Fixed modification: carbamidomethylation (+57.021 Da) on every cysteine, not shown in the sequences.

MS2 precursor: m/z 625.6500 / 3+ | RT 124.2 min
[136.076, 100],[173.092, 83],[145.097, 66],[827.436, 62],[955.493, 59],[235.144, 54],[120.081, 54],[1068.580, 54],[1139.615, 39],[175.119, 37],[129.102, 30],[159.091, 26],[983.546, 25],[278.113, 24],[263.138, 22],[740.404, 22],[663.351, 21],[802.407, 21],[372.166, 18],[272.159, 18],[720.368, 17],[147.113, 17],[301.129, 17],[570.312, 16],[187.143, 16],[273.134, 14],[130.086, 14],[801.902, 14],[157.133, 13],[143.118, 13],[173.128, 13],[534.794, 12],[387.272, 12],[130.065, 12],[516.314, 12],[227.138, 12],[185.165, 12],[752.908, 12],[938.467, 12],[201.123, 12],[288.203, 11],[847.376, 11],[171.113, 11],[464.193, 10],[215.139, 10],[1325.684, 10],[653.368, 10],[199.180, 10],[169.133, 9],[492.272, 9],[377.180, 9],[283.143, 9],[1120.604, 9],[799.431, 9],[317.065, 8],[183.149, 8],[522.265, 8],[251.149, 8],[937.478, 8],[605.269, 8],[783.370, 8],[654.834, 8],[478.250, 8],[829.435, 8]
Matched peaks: [(136.076, "imm Y"), (143.118, "internal AV-CO"), (145.097, "a(2)"), (159.091, "imm W"), (171.113, "internal AV"), (173.092, "b(2)"), (175.119, "y(1)"), (235.144, "internal VY-CO"), (263.138, "internal VY"), (272.159, "b(3)"), (273.134, "internal NW-CO"), (278.113, "internal YN"), (288.203, "y(2)"), (301.129, "internal NW"), (372.166, "internal NWA"), (377.180, "internal VYN"), (387.272, "y(3)"), (464.193, "internal YNW"), (478.250, "y(8)²⁺"), (516.314, "y(4)"), (534.794, "y(9)²⁺"), (570.312, "y(10)²⁺"), (653.368, "y(5)"), (654.834, "y(11)-NH3²⁺"), (663.351, "y(11)²⁺"), (720.368, "y(12)²⁺"), (740.404, "y(6)"), (801.902, "y(13)²⁺"), (802.407, "y(13)²⁺ isotope"), (827.436, "y(7)"), (937.478, "y(8)-H2O"), (938.467, "y(8)-NH3"), (955.493, "y(8)"), (1068.580, "y(9)"), (1139.615, "y(10)"), (1325.684, "y(11)")]
Peptide call: TAVYNWALQSSHEVIR isolated at M+1
Match confidence: fair, 65%
Other possibilities: TAVYN[+0.9840]WALQSSHEVIR [speculative, 25%]
From protein: Serine/threonine-protein kinase ATR (ATR, Q13535)
Residues: 653-668
Measured neutral mass: 1873.928 Da (M+1 peak)

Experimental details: The biological material was derived from Homo sapiens. Proteins were proteolysed with trypsin. Spectra were acquired by HCD fragmentation.